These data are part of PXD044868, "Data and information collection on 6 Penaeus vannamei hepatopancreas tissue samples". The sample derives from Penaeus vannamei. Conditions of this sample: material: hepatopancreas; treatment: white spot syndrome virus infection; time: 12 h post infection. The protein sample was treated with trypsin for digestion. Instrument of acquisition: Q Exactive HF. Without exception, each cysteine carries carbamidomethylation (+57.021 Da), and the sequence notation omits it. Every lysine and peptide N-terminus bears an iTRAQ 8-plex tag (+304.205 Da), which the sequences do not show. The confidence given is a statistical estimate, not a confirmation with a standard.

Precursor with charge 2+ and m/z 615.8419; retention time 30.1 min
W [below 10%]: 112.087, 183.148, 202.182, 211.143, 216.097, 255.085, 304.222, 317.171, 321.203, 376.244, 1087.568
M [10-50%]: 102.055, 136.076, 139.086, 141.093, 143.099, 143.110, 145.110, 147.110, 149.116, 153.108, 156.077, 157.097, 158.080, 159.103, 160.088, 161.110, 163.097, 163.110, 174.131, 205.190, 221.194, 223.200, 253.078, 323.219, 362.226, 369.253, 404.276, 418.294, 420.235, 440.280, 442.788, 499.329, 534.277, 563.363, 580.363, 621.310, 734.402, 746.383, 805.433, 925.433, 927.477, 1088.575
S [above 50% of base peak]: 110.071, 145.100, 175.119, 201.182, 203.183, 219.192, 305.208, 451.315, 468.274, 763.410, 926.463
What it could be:
  YPIYTNR | 60%
Neutral mass: 1229.669 Da
Marked peaks:
ion	m/z
y6	763.410
y1	175.119
b1	468.274
immonium Y	136.076
a1	440.280
y6-NH3	746.383
immonium R-NH3	112.087